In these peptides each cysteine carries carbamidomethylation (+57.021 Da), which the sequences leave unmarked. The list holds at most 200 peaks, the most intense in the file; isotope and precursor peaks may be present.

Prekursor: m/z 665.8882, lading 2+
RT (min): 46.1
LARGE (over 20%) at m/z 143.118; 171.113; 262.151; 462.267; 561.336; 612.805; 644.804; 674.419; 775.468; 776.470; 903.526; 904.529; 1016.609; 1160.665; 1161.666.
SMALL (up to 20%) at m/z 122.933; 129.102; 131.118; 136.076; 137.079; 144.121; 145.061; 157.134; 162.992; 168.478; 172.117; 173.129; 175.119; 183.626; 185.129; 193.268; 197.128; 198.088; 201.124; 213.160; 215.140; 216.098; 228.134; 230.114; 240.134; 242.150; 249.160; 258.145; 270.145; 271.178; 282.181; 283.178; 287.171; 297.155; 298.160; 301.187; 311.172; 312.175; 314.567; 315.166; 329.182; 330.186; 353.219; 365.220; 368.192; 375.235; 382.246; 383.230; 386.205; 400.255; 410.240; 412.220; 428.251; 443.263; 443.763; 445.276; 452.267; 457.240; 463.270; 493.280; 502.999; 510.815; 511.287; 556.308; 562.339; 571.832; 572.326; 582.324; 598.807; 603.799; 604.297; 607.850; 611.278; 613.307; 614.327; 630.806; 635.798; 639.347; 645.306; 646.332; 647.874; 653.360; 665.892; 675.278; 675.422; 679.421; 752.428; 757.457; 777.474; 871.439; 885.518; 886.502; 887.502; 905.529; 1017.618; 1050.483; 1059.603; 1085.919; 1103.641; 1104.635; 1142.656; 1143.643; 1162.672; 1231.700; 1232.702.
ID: VAGSLQTLVSISR
Estimated probability: 99%
Chemical formula: C57H103N17O19 | Monoisotopic mass: 1329.7616 Da | Backbone bonds with an ion: 12 of 12 | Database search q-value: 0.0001 | Neutral mass: 1329.762 Da | Order not shown by the fragments: none
Peak labels: y1 175.119, y2 262.151, y3 375.235, y4 462.267, y5 561.336, y6 674.419, y7 775.468, y8 903.526, y8++ 452.267, y9 1016.609, y10 1103.641, y11 1160.665, y12 1231.700, b2 171.113, b3 228.134, b4 315.166, b5 428.251, b6 556.308, y7-H2O 757.457, y8-H2O 885.518, y8-NH3 886.502, y8-H2O++ 443.263, y11-H2O 1142.656, y11-NH3 1143.643, y11-H2O++ 571.832, y11-NH3++ 572.326, b4-H2O 297.155, b5-H2O 410.240, b7-H2O 639.347, b8-H2O 752.428, a2 143.118, a4 287.171, a5 400.255, p++ 665.892, int. GS 145.061, int. SL-CO 173.129, int. TL-H2O 197.128, int. AGS-H2O 198.088, int. SL 201.124, int. LV 213.160, int. TL 215.140, int. AGS 216.098, int. QT 230.114, int. GSL-H2O 240.134, int. LQ 242.150, int. GSL 258.145, int. SLQ-H2O 311.172, int. SLQ 329.182, int. GSLQ 386.205, a2 iso1 144.121, b2 iso1 172.117, b4-H2O iso1 298.160, int. SLQ-H2O iso1 312.175, int. SLQ iso1 330.186, y8-H2O++ iso1 443.763, y4 iso1 463.270, y5 iso1 562.339, y6 iso1 675.422, y7 iso1 776.470, y7 iso2 777.474, y8-NH3 iso1 887.502, y8 iso1 904.529, y8 iso2 905.529, y9 iso1 1017.618, y10 iso1 1104.635, y11 iso1 1161.666, y11 iso2 1162.672, y12 iso1 1232.702

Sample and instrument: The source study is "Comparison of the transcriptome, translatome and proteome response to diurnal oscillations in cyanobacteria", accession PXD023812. Species sampled: Synechocystis sp. PCC 6803 substr. GT-I. The peptides come from proteins digested with trypsin. Acquired on Q Exactive HF with HCD.